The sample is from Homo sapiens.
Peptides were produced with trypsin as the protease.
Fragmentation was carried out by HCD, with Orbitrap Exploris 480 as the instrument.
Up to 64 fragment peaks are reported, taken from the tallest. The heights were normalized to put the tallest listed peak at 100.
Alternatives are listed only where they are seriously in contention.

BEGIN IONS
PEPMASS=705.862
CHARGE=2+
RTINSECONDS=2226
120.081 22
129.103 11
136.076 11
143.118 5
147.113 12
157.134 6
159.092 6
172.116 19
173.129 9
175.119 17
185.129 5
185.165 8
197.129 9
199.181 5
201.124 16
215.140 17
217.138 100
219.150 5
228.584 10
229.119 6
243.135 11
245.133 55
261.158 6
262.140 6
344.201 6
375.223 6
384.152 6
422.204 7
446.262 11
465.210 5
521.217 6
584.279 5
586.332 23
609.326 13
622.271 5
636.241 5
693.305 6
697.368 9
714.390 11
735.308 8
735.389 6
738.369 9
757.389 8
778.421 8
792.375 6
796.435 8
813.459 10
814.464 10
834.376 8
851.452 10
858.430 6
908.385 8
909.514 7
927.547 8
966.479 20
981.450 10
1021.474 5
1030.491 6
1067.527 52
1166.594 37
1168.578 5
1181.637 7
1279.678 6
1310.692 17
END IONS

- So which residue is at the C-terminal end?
  Lysine, symbol K.

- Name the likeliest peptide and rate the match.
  {"MLVTDLEYALDK": "very high, 99%"}

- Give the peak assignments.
  147.113 (y1) | 262.140 (y2) | 375.223 (y3) | 446.262 (y4) | 609.326 (y5) | 738.369 (y6) | 851.452 (y7) | 966.479 (y8) | 1067.527 (y9) | 1166.594 (y10) | 1279.678 (y11) | 245.133 (b2) | 344.201 (b3) | 129.103 (y1-H2O) | 217.138 (a2) | 157.134 (int(AL-CO)) | 173.129 (int(VT-CO)) | 185.129 (int(AL)) | 201.124 (int(VT)) | 215.140 (int(LE-CO)) | 229.119 (int(DL)) | 243.135 (int(LE)) | 136.076 (imm(Y))

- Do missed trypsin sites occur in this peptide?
  No, none.

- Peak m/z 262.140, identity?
  The peak at m/z 262.140 belongs to y2, i.e. the last 2 residues (DK), charge 1+.